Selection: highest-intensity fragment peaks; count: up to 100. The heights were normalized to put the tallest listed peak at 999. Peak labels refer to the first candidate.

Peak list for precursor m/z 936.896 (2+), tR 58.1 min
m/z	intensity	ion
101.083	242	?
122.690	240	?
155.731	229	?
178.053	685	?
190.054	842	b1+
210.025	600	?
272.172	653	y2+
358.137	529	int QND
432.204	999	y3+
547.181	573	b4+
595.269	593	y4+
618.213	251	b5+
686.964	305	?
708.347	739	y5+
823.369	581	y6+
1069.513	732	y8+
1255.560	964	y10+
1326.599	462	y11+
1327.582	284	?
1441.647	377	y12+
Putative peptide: [Acetyl]-M[Oxidation]QNDAGEFVDLYC[Carbamidomethyl]PR
Probability: 99%
Elemental formula: C79H117N21O28S2
Calculated monoisotopic mass: 1871.7818 Da
Bonds covered: 10 of 14
Observed mass: 1871.777 Da

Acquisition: For digestion, trypsin was used. Instrument used: Q Exactive. Fragmentation used: HCD.